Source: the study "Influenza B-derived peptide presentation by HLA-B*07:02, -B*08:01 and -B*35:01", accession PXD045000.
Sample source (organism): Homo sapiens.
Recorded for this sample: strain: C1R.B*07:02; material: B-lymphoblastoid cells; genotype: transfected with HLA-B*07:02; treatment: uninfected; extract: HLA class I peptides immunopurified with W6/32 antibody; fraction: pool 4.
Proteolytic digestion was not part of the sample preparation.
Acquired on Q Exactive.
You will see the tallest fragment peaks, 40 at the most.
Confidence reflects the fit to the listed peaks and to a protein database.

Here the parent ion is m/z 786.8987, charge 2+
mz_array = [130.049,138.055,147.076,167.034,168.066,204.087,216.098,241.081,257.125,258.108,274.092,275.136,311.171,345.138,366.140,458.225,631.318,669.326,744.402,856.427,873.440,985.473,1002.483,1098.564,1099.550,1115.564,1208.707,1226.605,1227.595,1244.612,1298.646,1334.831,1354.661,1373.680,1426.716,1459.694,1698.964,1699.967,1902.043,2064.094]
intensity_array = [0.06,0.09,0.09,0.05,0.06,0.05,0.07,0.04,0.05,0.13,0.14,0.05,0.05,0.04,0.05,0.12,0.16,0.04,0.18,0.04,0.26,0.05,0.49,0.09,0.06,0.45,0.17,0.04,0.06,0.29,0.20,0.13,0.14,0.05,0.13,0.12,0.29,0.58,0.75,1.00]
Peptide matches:
#1 ISQELEELRAEQQ (99%)
Modified residues: none
Molecular formula: C65H109N19O26
Error: +2.4 ppm
Intensity explained: 49%
Backbone bonds with an ion: 10 of 12
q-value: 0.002
Organism: Homo sapiens
Fragment assignments: 1002.483 y8, 1115.564 y9, 1244.612 y10, 873.440 y7, 1298.646 b11, 744.402 y6, 631.318 y5, 1354.661 y11-18, 1426.716 b12, 258.108 y2-17, 458.225 b4, 1459.694 y12, 147.076 y1, 1098.564 b9, 216.098 SQ internal, 1227.595 y10-17, 130.049 y1-17, 275.136 y2, 257.125 y2-18, 311.171 b3-18, 985.473 y8-17, 345.138 SQE internal, 856.427 y7-17, 1226.605 y10-18